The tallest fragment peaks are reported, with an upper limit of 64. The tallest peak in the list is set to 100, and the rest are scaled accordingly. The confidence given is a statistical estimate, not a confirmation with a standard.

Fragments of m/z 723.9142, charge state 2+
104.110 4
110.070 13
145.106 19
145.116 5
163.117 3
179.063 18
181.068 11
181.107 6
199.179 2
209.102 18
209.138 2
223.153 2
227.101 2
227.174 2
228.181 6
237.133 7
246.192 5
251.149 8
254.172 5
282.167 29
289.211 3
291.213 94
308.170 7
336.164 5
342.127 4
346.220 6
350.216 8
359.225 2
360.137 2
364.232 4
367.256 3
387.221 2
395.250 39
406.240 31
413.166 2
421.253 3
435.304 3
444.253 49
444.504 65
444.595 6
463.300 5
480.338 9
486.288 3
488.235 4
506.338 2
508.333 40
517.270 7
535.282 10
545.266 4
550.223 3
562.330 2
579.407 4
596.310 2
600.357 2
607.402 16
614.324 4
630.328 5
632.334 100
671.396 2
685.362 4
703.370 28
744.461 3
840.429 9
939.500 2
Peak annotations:
imm. H	110.070
cleaved tag	145.106
internal-HA-CO	181.107
internal-LL-CO	199.179
internal-HA	209.102
internal-VH-CO	209.138
internal-PE	227.101
internal-LL	227.174
internal-VH	237.133
a1	254.172
b1	282.167
y1	291.213
internal-VHA	308.170
internal-PED	342.127
internal-LVH	350.216
a2	367.256
b2	395.250
y2	406.240
internal-APED	413.166
internal-LVHA	421.253
internal-LLVH	463.300
a3	480.338
b3	508.333
y3-H2O	517.270
y3	535.282
a4	579.407
b4	607.402
y4-H2O	614.324
y4	632.334
y5-H2O	685.362
y5	703.370
b5	744.461
y6	840.429
y7	939.500
Call: [iTRAQ4plex]-HLLVHAPEDK[iTRAQ4plex] (confidence 0.99)
PTMs: an iTRAQ 4-plex tag on the N-terminus and an iTRAQ 4-plex tag on K10; Elemental formula: C60[13C]6H107N17[15N]2O17; Theoretical neutral mass: 1445.8234 Da; Mass error: -6.6 ppm; Share of listed intensity explained: 69%; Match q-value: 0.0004; Protein: ATP-citrate synthase (ACLY, P53396); Position in protein: 168-177; Taxon: Homo sapiens

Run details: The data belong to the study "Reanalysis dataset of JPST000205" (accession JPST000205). The sample was obtained from Homo sapiens. Recorded for this sample: strain: HCT116; material: cells; health: colorectal cancer; itraq mix: metastatic clone (116, 117) vs non-metastatic parent clone (114, 115). For digestion, trypsin was used. MS/MS acquired on LTQ Orbitrap Velos.